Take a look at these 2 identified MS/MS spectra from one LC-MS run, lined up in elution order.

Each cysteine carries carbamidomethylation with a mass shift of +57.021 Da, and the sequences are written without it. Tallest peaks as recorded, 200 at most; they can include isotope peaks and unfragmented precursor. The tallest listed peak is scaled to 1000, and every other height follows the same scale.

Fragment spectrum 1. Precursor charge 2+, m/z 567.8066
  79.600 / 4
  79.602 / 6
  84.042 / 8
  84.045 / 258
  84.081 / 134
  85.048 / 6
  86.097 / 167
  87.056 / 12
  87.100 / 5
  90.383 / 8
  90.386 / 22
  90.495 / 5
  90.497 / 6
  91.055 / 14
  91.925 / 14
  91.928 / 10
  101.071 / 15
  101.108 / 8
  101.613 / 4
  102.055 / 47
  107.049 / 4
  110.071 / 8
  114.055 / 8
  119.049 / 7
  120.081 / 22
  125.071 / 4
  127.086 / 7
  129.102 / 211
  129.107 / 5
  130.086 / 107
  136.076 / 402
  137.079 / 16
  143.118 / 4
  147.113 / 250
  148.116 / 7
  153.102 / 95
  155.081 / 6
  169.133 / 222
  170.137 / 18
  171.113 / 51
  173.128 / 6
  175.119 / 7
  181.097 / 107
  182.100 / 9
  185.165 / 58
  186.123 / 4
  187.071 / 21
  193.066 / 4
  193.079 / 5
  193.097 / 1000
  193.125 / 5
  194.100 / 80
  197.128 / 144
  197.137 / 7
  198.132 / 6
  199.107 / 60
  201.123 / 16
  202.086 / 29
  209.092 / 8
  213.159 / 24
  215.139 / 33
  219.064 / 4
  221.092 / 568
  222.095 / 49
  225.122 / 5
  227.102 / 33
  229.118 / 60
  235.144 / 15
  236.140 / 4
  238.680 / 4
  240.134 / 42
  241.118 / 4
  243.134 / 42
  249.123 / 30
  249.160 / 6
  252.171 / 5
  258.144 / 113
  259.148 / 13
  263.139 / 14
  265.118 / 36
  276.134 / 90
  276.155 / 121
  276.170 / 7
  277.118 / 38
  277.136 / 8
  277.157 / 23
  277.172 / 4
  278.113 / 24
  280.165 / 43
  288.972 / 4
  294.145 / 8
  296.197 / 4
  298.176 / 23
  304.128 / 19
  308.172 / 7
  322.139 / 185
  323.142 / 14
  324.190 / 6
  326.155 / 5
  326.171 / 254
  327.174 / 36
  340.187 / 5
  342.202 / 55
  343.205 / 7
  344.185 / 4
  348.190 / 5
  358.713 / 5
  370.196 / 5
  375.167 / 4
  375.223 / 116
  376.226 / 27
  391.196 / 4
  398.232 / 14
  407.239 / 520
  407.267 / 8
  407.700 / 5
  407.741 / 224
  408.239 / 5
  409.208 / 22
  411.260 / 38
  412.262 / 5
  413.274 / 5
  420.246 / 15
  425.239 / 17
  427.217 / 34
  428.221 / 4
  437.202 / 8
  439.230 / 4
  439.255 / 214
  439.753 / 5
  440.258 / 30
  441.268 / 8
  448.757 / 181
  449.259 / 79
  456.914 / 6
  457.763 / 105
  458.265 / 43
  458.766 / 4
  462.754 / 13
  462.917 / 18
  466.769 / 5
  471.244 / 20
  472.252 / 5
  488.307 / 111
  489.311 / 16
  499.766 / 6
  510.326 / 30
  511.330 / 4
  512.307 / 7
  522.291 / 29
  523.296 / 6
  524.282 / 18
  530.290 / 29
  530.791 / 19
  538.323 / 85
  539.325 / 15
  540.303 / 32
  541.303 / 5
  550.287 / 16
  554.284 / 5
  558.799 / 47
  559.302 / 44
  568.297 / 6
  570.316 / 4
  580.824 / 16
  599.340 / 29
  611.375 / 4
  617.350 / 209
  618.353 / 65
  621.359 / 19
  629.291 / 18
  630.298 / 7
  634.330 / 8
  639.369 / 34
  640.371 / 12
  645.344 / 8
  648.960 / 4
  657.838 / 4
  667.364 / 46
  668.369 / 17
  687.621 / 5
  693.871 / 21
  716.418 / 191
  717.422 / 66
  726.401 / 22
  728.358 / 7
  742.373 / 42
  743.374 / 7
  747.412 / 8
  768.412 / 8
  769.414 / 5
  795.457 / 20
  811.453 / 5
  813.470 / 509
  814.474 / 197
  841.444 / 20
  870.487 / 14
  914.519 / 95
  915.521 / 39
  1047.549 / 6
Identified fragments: y1 +K at 147.113 | y2 +E at 276.155 | y3 +V at 375.223 | y4 +I at 488.307 | y5 +E at 617.350 | y6 +V at 716.418 | y6^2+ at 358.713 | y7 +P at 813.470 | y7^2+ at 407.239 | y8 +T at 914.519 | y8^2+ at 457.763 | b2 +GY at 221.092 | b3 +T at 322.139 | y1-H2O at 129.102 | y1-NH3 at 130.086 | y2-H2O at 258.144 | y5-H2O at 599.340 | y7-H2O at 795.457 | y7-H2O^2+ at 398.232 | y8-H2O^2+ at 448.757 | y9-H2O^2+ at 530.290 | b3-H2O at 304.128 | b6-H2O at 629.291 | b7-H2O at 742.373 | b8-H2O at 841.444 | a2 at 193.097 | a3 at 294.145 | parent-H2O^2+ at 558.799 | int PV-CO at 169.133 | int TP-CO at 171.113 | int TP-H2O at 181.097 | int IV-CO at 185.165 | int PV at 197.128 | int TP at 199.107 | int VE-CO at 201.123 | int IV at 213.159 | int EI-CO at 215.139 | int EI-H2O at 225.122 | int VE at 229.118 | int EI at 243.134 | int YT at 265.118 | int TPV-H2O at 280.165 | int TPV at 298.176 | int VEI-H2O at 324.190 | int PVE at 326.171 | int VEI at 342.202 | int TPVE at 427.217 | int PVEI at 439.255 | int VEIV at 441.268 | int EIVE at 471.244 | int PVEIV at 538.323 | int PVEIVE at 667.364 | Imm-E-H2O at 84.045 | Imm-K-NH3 at 84.081 | Imm-L/I at 86.097 | Imm-K at 101.108 | Imm-E at 102.055 | Imm-Y at 136.076 | Imm-E-H2O 13C at 85.048 | Imm-L/I 13C at 87.100 | Imm-Y 13C at 137.079 | y1 13C at 148.116 | int PV-CO 13C at 170.137 | int TP-H2O 13C at 182.100 | a2 13C at 194.100 | int PV 13C at 198.132 | b2 13C at 222.095 | y2-H2O 13C at 259.148 | b3 13C at 323.142 | int PVE 13C at 327.174 | int VEI 13C at 343.205 | y3 13C at 376.226 | y7^2+ 13C at 407.741 | y7^2+ 13C2 at 408.239 | int TPVE 13C at 428.221 | int PVEI 13C at 440.258 | y8-H2O^2+ 13C at 449.259 | y8^2+ 13C at 458.265 | y8^2+ 13C2 at 458.766 | int EIVE 13C at 472.252 | y4 13C at 489.311 | y9-H2O^2+ 13C at 530.791 | int PVEIV 13C at 539.325 | parent-H2O^2+ 13C at 559.302 | y5 13C at 618.353 | b6-H2O 13C at 630.298 | int PVEIVE 13C at 668.369 | y6 13C at 717.422 | b7-H2O 13C at 743.374 | y7 13C at 814.474 | y8 13C at 915.521
Ranking:
1. GYTPVEIVEK - 0.99

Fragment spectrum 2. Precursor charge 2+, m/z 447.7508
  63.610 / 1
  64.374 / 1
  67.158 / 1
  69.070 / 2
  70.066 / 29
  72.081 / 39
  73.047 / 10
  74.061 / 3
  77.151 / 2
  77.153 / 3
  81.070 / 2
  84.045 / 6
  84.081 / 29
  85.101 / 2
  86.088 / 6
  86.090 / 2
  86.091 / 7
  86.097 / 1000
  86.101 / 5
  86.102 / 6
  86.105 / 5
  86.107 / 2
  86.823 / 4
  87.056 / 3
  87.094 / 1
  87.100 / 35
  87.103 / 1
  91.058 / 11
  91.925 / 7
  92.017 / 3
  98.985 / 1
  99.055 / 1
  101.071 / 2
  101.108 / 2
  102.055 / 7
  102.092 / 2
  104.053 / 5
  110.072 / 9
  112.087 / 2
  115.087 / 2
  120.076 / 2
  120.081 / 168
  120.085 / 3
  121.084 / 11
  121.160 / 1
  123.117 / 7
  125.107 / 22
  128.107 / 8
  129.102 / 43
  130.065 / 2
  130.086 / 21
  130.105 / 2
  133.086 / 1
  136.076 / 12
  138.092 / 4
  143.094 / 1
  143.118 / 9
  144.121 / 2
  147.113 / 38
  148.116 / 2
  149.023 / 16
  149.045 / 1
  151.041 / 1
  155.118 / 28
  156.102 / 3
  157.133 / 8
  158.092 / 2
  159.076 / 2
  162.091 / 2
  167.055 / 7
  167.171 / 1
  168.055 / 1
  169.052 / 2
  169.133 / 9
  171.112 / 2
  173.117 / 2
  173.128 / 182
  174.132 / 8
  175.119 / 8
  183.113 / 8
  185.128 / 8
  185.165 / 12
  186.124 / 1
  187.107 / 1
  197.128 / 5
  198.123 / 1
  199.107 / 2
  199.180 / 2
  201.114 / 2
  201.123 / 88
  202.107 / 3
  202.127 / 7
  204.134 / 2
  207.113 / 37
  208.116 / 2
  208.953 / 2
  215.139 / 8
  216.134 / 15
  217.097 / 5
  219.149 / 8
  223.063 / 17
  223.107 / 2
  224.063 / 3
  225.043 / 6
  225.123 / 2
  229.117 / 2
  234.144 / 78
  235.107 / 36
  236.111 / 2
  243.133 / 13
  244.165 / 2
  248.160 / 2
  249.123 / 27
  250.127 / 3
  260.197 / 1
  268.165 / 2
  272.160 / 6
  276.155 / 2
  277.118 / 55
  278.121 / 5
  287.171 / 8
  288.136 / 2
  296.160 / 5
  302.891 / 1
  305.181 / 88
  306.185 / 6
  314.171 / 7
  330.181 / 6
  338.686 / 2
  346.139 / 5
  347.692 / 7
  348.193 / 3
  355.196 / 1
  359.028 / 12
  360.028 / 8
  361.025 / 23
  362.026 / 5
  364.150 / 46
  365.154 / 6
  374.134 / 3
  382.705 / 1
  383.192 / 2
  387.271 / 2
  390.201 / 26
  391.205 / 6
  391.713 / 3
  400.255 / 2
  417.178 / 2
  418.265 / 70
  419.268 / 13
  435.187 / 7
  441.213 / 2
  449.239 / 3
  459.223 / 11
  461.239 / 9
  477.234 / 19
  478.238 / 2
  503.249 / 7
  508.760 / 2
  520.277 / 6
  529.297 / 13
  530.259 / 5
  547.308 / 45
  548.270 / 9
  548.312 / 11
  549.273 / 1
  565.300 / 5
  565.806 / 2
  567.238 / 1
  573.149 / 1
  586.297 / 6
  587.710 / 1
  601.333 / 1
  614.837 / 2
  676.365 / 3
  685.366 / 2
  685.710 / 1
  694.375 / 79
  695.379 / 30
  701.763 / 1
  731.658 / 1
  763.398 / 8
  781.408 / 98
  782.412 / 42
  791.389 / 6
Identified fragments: y1 +K at 147.113 | y2 +S at 234.144 | y3 +A at 305.181 | y4 +L at 418.265 | y5 +E at 547.308 | y6 +F at 694.375 | y6^2+ at 347.692 | y7 +S at 781.408 | b2 +LS at 201.123 | b4 +FE at 477.234 | y1-H2O at 129.102 | y1-NH3 at 130.086 | y2-H2O at 216.134 | y3-H2O at 287.171 | y4-H2O at 400.255 | y5-H2O at 529.297 | y6-H2O at 676.365 | y6-H2O^2+ at 338.686 | y7-H2O at 763.398 | b2-H2O at 183.113 | b3-H2O at 330.181 | b4-H2O at 459.223 | a2 at 173.128 | a4 at 449.239 | int LA-CO at 157.133 | int AS at 159.076 | int LA at 185.128 | int SF-CO at 207.113 | int EL-CO at 215.139 | int SF-H2O at 217.097 | int EL-H2O at 225.123 | int SF at 235.107 | int EL at 243.133 | int FE-CO at 249.123 | int LAS at 272.160 | int FE at 277.118 | int ELA-H2O at 296.160 | int ELA at 314.171 | int SFE-H2O at 346.139 | int SFE at 364.150 | int FEL at 390.201 | int FELA at 461.239 | Imm-E-H2O at 84.045 | Imm-K-NH3 at 84.081 | Imm-L/I at 86.097 | Imm-K at 101.108 | Imm-E at 102.055 | Imm-F at 120.081 | Imm-F 13C at 121.084 | y1-H2O 13C at 130.105 | y1 13C at 148.116 | a2 13C at 174.132 | b2 13C at 202.127 | int SF-CO 13C at 208.116 | int SF 13C at 236.111 | int FE-CO 13C at 250.127 | int FE 13C at 278.121 | y3 13C at 306.185 | y6^2+ 13C at 348.193 | int SFE 13C at 365.154 | int FEL 13C at 391.205 | y4 13C at 419.268 | b4 13C at 478.238 | y5 13C at 548.312 | y6 13C at 695.379 | y7 13C at 782.412
Ranking:
1. LSFELASK - 0.99

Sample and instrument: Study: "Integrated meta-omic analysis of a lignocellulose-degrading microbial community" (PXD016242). Recorded for this sample: organism: SEM1b microbial consortium (Ruminiclostridium thermocellum, Coprothermobacter proteolyticus, Methanothermobacter thermautotrophicus and others); material: cells from culture; medium: spruce cellulose medium; time: 13 h. Enzyme: trypsin. Recorded with HCD fragmentation (instrument: Q Exactive).